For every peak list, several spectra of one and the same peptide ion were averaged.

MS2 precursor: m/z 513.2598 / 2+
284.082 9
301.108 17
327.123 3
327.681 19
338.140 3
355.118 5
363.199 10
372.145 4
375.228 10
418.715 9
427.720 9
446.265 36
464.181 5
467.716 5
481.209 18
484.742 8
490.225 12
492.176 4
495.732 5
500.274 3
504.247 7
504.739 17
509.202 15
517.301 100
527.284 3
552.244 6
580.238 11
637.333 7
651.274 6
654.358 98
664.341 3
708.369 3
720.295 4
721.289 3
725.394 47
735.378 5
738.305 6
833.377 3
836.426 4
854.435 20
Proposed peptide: GNEAHAASIR
Posterior probability: 99%
Calculated monoisotopic mass: 1024.5050 Da
Intensity explained: 93%
Bond coverage: 8 of 9
Fragment matches:
b3-NH3: 284.082
b3: 301.108
y6++: 327.681
EAH internal: 338.140
b4-NH3: 355.118
y7++: 363.199
b4: 372.145
y3: 375.228
y8-H2O++: 418.715
y8++: 427.720
y4: 446.265
a5: 481.209
y9++: 484.742
b5-NH3: 492.176
y5-NH3: 500.274
prec-H2O++: 504.247
prec-NH3++: 504.739
b5: 509.202
y5: 517.301
a6: 552.244
b6: 580.238
y6-NH3: 637.333
b7: 651.274
y6: 654.358
y7-NH3: 708.369
b8-H2O: 720.295
b8-H2O isotope: 721.289
y7: 725.394
b8: 738.305
b9-H2O: 833.377
y8-H2O: 836.426
y8: 854.435

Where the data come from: Species: Zea mays. Precursor fragmentation: CID.